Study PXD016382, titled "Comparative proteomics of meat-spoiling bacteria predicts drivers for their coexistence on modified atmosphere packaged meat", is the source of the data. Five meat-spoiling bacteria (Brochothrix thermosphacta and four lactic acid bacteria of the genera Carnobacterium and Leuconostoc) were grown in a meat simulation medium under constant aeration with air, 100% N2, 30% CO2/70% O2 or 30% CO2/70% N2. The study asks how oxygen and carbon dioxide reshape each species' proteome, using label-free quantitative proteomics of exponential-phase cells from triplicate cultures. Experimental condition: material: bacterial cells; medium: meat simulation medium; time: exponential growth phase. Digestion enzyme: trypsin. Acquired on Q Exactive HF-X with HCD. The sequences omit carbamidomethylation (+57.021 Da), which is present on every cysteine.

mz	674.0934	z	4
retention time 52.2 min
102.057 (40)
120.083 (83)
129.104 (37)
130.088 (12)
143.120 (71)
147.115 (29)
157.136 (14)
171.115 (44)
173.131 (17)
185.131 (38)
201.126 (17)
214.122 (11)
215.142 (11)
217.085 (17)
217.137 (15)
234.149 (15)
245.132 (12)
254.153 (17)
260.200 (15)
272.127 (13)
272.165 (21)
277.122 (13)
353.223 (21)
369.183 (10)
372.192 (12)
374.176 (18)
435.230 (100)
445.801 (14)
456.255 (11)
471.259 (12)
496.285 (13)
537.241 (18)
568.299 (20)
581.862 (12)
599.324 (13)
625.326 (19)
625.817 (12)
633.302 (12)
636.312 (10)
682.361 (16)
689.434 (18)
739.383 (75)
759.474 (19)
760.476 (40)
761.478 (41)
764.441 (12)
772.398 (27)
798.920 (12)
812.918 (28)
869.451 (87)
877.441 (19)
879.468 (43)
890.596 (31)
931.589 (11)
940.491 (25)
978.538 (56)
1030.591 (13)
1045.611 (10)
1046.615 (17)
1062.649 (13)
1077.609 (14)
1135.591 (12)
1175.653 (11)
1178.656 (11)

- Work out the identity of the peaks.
  y1 +K = 147.115 | y2 +S = 234.149 | y4 +YV = 496.285 | y5 +E = 625.326 | y6 +F = 772.398 | y7 +P = 869.451 | y7^2 = 435.230 | y8 +A = 940.491 | b3 +NKE = 372.192 | b4 +V = 471.259 | b5 +Q = 599.324 | b10 = 1135.591 | b10^2 = 568.299 | b11^2 +D = 625.817 | b12^2 +L = 682.361 | b13^2 +N = 739.383 | b14^2 +F = 812.918 | b15^2 +E = 877.441 | y1-H2O = 129.104 | y1-NH3 = 130.088 | internal-PF-CO = 217.137 | internal-PF = 245.132 | internal-FE = 277.122 | internal-PFE = 374.176 | internal-PFEY = 537.241 | internal-PFEYV = 636.312 | imm(E) = 102.057 | imm(F) = 120.083

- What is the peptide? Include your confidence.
    NKEVQINATHDLNFEAPFEYVSK (0.99)
Probably mixed in: GITVVDFQQTLK (2+, m/z 674.89): b2 = 171.115 | y2 = 260.200 | b3 = 272.165 | y6 = 764.441 | y7 = 879.468 | y8 = 978.538 | y9 = 1077.609 | y10 = 1178.656